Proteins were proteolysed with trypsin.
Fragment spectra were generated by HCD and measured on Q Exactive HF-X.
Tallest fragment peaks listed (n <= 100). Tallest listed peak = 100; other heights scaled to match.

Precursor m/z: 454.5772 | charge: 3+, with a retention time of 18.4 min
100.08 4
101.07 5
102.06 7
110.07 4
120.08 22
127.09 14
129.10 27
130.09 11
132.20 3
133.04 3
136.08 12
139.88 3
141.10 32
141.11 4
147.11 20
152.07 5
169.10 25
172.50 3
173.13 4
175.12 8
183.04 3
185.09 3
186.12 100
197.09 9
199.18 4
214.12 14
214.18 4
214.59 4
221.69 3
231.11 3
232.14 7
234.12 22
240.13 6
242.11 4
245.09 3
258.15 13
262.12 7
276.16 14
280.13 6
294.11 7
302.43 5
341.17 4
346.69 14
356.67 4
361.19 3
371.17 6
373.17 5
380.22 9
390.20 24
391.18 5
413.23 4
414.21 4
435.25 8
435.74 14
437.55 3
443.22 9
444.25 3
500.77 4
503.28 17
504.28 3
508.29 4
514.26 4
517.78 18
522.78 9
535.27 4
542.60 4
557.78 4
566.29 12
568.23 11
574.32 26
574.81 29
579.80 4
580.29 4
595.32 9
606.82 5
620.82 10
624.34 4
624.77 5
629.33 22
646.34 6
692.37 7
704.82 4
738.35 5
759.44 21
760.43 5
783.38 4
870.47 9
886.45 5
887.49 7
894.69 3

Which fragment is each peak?
101.07: imm(Q), 102.06: imm(E), 120.08: imm(F), 129.10: y1-H2O, 130.09: y1-NH3, 147.11: y1, 186.12: a2, 197.09: b2-NH3, 214.12: b2, 234.12: int NF-CO, 258.15: y2-H2O, 262.12: int NF, 276.16: y2, 361.19: int VNF, 373.17: y3-NH3, 380.22: y6++, 390.20: y3, 435.25: y7-H2O++, 435.74: y7-NH3++, 444.25: y7++, 503.28: y4, 517.78: y8++, 535.27: b9-NH3++, 566.29: y9-NH3++, 574.32: y5, 574.81: y9++, 624.34: y10++, 759.44: y6, 870.47: y7-NH3, 887.49: y7

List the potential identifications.
  NVNFQK[Carbamidomethyl]AINEK (90%)

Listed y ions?
y1, y2, y3, y4, y5, y6, y7, y8, y9 and y10.

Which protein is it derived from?
Complement C4-A (C4A, P0C0L4), residues 680 to 690 (shared; other genes: 1).

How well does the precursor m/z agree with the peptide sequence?
We calculate m/z 454.5772, so the error is -0.1 ppm.

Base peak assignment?
The ion a2 gives the peak at m/z 186.12; it corresponds to the first 2 residues (NV), charge 1+, minus CO.